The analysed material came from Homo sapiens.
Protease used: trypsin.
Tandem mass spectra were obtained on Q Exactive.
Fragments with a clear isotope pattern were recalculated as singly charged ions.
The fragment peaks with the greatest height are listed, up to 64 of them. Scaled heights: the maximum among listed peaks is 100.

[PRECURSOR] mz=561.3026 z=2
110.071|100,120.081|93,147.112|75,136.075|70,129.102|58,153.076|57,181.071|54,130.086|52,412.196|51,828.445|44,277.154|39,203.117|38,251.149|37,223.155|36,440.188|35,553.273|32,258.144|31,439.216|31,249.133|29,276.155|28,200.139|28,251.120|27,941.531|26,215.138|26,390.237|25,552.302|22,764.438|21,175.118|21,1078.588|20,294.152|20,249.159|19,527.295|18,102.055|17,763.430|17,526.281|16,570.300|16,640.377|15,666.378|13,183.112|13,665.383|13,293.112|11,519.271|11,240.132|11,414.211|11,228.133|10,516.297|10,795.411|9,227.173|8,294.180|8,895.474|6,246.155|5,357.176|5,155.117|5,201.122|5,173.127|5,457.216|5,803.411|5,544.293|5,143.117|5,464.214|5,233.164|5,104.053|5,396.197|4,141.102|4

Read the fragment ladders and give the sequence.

The uncharged mass of the precursor at m/z 561.3026 (2+) is 1120.591 Da.

Reading the y ions from the C-terminus, with water plus a proton (19.018) as the start:
y1 147.112: +128.094 = K
y2 276.155: +129.043 = E
y3 439.216: +163.061 = Y
y4 552.302: +113.086 = L/I
y5 665.383: +113.081 = L/I
y6 828.445: +163.062 = Y
y7 941.531: +113.086 = L/I
The whole peptide (MH+) lies 180.07 above the last y ion, matching H with the terminal +43.01

b series from the N-terminal end, starting value H+ (1.007):
b1 181.071: +180.064 = H with the terminal +43.01
b2 294.152: +113.081 = L/I
b3 457.216: +163.064 = Y
b4 570.300: +113.084 = L/I

(+43.01)-HLYLLYEK, calculated mass 1120.592 Da, is the peptide that was matched. The steps do not tell L from I, so the letters chosen there are not shown by the ladders.

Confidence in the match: very likely, 90%
Assignments: imm. E (102.055), imm. H (110.071), y1-H2O (129.102), y1-NH3 (130.086), imm. Y (136.075), y1 (147.112), a1 (153.076), b1 (181.071), int. LL (227.173), int. LY-CO (249.159), y2-H2O (258.144), y2 (276.155), int. LY (277.154), int. YE (293.112), b2 (294.152), int. LYL (390.237), y3 (439.216), b3 (457.216), y4 (552.302), b4 (570.300), y5 (665.383), y6 (828.445), y7 (941.531)